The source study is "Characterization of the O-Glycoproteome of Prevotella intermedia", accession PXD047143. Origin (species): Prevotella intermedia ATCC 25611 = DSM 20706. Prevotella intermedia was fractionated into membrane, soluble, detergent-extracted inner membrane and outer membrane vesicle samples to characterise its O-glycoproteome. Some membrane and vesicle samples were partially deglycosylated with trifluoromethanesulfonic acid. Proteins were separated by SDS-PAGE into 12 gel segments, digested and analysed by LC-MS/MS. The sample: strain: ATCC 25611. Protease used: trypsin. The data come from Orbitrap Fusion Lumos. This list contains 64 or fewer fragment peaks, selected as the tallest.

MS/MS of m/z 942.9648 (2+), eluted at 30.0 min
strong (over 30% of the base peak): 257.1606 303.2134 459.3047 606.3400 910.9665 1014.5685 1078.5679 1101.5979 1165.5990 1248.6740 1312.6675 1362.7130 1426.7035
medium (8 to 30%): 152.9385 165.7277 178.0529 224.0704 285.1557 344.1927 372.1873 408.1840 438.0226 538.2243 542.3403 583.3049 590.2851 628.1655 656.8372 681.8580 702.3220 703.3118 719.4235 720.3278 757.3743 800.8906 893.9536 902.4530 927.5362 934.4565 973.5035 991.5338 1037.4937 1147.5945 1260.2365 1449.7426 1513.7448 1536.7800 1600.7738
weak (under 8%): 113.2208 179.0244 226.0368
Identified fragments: y2 +RK = 303.2134 | y4 +GV = 459.3047 | y5 +M[+15.9949] = 606.3400 | y6 +I = 719.4235 | y9 +SNA = 991.5338 | y10 +S = 1078.5679 | y11 +S = 1165.5990 | y11++ = 583.3049 | y12 +F = 1312.6675 | y12++ = 656.8372 | y13 +N = 1426.7035 | y14 +S = 1513.7448 | y14++ = 757.3743 | y15 +S = 1600.7738 | y15++ = 800.8906 | b4 = 285.1557 | b5 +S = 372.1873 | b8 +SNF = 720.3278 | y5-CH4SO = 542.3403 | y9-CH4SO = 927.5362 | y10-CH4SO = 1014.5685 | y11-CH4SO = 1101.5979 | y11-H2O = 1147.5945 | y12-CH4SO = 1248.6740 | y13-CH4SO = 1362.7130 | y14-CH4SO = 1449.7426 | y15-CH4SO = 1536.7800 | b8-H2O = 702.3220 | a4 = 257.1606 | a5 = 344.1927 | precursor-CH4SO++ = 910.9665 | precursor-NH3++ = 934.4565
Putative peptide: GGGLSSNFSSSNAIM[+15.9949]GVRK
Confidence in the match: confident
Not ruled out: none
Calculated mass: 1883.9160 Da
Cleavages seen: 11 of 18
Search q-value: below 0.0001
Stretches of unproven order: G1-L4, S11-A13, G16-V17, R18-K19